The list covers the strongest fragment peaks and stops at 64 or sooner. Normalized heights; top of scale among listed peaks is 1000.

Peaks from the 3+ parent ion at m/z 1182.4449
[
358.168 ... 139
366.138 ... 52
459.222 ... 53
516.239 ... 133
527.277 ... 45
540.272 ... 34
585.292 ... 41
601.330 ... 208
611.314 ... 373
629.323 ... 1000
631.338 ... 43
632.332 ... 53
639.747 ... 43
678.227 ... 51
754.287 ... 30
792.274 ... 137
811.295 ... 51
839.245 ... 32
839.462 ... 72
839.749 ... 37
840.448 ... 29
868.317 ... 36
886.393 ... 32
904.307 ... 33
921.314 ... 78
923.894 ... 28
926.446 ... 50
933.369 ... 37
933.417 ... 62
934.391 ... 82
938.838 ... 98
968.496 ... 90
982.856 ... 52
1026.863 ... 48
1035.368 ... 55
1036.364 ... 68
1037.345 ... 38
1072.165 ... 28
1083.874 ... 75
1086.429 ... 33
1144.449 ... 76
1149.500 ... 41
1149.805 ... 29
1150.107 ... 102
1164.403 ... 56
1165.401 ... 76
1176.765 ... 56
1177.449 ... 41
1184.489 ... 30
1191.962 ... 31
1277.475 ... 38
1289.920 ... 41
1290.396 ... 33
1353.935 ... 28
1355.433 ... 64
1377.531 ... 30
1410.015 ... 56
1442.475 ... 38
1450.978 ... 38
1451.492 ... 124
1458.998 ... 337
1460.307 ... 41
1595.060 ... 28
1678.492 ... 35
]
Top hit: GASAATGIPLES[Phospho]DEDSNDNDNDIENENC[Carbamidomethyl]M[Oxidation]HTN, probability 70%; GASAATGIPLESDEDS[Phospho]NDNDNDIENENC[Carbamidomethyl]M[Oxidation]HTN, probability 30%
The doubt is over which residue is modified.
Protein: Ubiquitin carboxyl-terminal hydrolase 15 (USP15, Q9Y4E8) | Residues: 950-981 | Taxon: Homo sapiens
Annotated peaks under the best match: 678.227 [y5], 792.274 [y6], 921.314 [y7], 1035.368 [y8], 1164.403 [y9], 1277.475 [y10], 811.295 [y13++], 868.317 [y14++], 982.856 [y16++], 1083.874 [y18++], 1353.935 [y22++], 1458.998 [y24++], 358.168 [b5], 459.222 [b6], 516.239 [b7], 629.323 [b8], 839.462 [b10], 968.496 [b11], 904.307 [y7-NH3], 1410.015 [y24-H3PO4++], 611.314 [b8-H2O], 601.330 [a8], 1149.805 [prec-H3PO4+++], 1176.765 [prec-NH3+++], 1036.364 [y8 isotope], 1165.401 [y9 isotope]

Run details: This sample is of Homo sapiens origin. Protease: trypsin. The measurements were made on autoflex.